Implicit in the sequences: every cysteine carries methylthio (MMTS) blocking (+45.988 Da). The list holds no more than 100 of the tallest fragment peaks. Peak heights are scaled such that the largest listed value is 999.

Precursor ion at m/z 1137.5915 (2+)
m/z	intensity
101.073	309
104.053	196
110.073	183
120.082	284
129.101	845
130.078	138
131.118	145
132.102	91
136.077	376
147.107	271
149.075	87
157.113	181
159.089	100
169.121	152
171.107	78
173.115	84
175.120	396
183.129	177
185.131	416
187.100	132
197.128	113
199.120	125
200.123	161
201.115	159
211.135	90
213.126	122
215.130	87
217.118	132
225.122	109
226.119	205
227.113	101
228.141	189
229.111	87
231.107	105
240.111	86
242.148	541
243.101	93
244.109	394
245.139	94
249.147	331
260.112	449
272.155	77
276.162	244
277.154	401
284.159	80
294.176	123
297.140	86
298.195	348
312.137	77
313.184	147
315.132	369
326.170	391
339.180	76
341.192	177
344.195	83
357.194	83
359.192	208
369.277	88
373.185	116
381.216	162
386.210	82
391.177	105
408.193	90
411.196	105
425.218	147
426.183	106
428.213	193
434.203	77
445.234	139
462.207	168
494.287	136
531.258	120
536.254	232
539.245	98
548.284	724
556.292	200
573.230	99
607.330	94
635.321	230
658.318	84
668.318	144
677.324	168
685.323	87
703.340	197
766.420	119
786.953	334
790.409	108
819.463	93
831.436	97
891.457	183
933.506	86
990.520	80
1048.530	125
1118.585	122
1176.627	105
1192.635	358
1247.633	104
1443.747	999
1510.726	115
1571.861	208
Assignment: LQADQFKPVEQVTLEPFER, 99%
Calculated monoisotopic mass: 2273.1692 Da | Share of listed intensity explained: 31% | Cleavages seen: 13 of 18 | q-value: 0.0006 | Precursor neutral mass: 2273.168 Da
Fragment annotation: 120.082 immonium F, 175.120 y1, 225.122 b2-NH3, 242.148 b2, 313.184 b3, 315.132 internal QAD, 326.170 internal PVE, 428.213 b4, 434.203 y3-NH3, 531.258 y4-NH3, 539.245 b5-NH3, 548.284 y4, 677.324 y5, 685.323 b6-H2O, 703.340 b6, 790.409 y6, 831.436 b7, 891.457 y7, 990.520 y8, 1118.585 y9, 1247.633 y10, 1443.747 y12, 1571.861 y13

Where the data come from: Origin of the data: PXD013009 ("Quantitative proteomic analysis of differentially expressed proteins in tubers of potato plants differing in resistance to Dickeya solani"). The sample is from Solanum tuberosum. Digestion of the proteins employed trypsin. The instrument used was Q Exactive.